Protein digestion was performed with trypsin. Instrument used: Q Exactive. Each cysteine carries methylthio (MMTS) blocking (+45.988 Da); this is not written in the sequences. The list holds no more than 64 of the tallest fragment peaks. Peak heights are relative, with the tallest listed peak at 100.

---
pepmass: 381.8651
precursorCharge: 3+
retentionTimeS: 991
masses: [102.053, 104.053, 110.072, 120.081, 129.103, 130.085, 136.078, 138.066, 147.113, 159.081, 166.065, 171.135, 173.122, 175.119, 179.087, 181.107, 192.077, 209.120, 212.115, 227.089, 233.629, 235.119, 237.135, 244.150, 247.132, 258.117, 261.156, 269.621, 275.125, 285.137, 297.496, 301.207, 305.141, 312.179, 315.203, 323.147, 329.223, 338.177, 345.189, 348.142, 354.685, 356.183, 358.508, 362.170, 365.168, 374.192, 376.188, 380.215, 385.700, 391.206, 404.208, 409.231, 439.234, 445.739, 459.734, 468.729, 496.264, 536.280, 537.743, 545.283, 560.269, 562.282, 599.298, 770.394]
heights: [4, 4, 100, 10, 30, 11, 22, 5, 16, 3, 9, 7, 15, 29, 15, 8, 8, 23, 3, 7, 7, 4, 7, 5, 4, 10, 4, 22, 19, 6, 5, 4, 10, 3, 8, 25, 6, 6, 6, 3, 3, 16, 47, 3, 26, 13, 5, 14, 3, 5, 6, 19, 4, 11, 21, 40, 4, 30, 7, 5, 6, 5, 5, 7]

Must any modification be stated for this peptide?
No reportable modification.

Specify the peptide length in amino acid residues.
Number of residues: 9.

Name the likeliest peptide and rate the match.
  HHVPQHFNK 99%

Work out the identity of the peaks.
immonium H	110.072
immonium F	120.081
y_1-H2O+	129.103
y_1-NH3+	130.085
b_2++	138.066
y_1+	147.113
a_2+	247.132
y_2+	261.156
b_2+	275.125
b_3-H2O+	356.183
b_3+	374.192
prec-NH3+++	376.188
y_6++	385.700
y_4+	545.283
b_5+	599.298
y_6+	770.394

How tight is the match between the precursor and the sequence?
Calculated m/z: 381.8651; error: +0.1 ppm.

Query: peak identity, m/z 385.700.
Peak at m/z 385.700, assigned y_6++: the last 6 residues (PQHFNK), charge 2+.

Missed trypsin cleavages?
Missed cleavages: none.

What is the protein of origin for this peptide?
Dual E2 ubiquitin-conjugating enzyme/E3 ubiquitin-protein ligase BIRC6 (BIRC6, A0A8V0XP61), residues 3436 to 3444.